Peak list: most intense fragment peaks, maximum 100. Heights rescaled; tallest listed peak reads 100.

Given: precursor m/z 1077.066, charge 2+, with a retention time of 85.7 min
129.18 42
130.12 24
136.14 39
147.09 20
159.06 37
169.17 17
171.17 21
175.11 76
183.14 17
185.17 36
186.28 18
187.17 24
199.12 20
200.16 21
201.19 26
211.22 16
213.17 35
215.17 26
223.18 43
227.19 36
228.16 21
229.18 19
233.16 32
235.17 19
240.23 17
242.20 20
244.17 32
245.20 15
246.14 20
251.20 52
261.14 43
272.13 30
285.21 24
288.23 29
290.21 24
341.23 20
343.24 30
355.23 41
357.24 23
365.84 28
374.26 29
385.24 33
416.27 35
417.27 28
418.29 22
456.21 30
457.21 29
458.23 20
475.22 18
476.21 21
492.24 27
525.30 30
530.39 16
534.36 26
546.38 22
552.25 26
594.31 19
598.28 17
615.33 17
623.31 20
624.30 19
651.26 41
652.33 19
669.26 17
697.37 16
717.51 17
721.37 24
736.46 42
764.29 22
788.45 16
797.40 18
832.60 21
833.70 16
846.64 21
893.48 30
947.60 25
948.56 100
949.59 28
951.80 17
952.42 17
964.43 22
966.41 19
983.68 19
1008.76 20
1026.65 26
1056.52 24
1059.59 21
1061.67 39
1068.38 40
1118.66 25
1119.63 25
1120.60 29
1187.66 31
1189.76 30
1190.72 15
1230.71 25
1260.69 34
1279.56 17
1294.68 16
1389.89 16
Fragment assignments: 175.11 is y(1) +R | 246.14 is y(2) +A | 623.31 is y(5) +TEF | 736.46 is y(6) +I | 948.56 is y(8) +PD | 1061.67 is y(9) +L | 1189.76 is y(10) +K | 1260.69 is y(11) +A | 1389.89 is y(12) +E | 1008.76 is y(18)²⁺ | 251.20 is b(2) +HL | 552.25 is b(5) +GED | 651.26 is b(6) +V | 764.29 is b(7) +L | 893.48 is b(8) +E | 964.43 is b(9) +A | 233.16 is b(2)-H2O | 290.21 is b(3)-H2O | 534.36 is b(5)-H2O | 1187.66 is b(11)-H2O | 223.18 is a(2) | 1068.38 is precursor-H2O²⁺ | 652.33 is b(6) isotope | 949.59 is y(8) isotope | 1190.72 is y(10) isotope
Match: HLGEDVLEAKLPDITEFAR 0.99
Calculated monoisotopic mass: 2152.1164 Da; Bonds covered: 13 of 18; Protein match: Succinate dehydrogenase flavoprotein subunit (sdhA, I7FYK4); Taxon: Mycolicibacterium smegmatis

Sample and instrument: Taxon: Mycolicibacterium smegmatis. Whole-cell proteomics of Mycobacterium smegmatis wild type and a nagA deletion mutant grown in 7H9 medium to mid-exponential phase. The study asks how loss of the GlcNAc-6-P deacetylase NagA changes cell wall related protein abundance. Conditions of this sample: material: whole cells; medium: Middlebrook 7H9; time: mid-exponential phase (OD600 0.8); genotype: wild type. Enzyme: trypsin. Instrument | Orbitrap Fusion. Low-resolution MS/MS; allow 0.5 m/z on fragment masses.